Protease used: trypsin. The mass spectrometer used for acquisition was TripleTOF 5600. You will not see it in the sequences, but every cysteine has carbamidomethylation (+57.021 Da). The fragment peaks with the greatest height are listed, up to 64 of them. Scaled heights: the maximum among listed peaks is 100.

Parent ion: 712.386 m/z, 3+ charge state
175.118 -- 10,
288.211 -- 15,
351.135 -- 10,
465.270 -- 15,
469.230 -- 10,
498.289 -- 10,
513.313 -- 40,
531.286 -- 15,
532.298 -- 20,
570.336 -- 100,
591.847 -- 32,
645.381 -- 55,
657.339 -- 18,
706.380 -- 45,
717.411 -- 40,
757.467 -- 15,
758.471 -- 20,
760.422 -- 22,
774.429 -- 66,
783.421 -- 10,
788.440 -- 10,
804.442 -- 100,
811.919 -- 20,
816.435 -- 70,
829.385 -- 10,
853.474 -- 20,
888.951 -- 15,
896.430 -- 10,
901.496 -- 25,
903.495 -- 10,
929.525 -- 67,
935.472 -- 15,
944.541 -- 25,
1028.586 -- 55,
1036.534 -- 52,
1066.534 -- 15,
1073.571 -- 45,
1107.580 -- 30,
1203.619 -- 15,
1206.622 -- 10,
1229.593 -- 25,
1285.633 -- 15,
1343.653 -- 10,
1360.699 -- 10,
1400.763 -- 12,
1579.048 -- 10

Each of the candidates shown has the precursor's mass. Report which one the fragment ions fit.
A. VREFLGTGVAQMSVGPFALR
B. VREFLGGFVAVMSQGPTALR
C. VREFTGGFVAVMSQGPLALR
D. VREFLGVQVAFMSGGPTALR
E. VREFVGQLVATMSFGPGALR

Answer: E
Matches among the b and y ions: 4 for A, 4 for B, 3 for C, 10 for D and 17 for E.

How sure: 0.99
Annotation: y1 +R = 175.118 | y5 = 513.313 | y6 +G = 570.336 | y7 +F = 717.411 | y8 +S = 804.442 | y9 +M = 935.472 | y10 +T = 1036.534 | y11 +A = 1107.580 | y12 +V = 1206.622 | b4 = 532.298 | b7 +VGQ = 816.435 | b8 +L = 929.525 | b8++ = 465.270 | b9 +V = 1028.586 | b14++ = 783.421 | b15++ +G = 811.919 | b17++ +PG = 888.951 | b11-H2O++ = 591.847 | b13-H2O = 1400.763 | a7 = 788.440 | precursor-H2O+++ = 706.380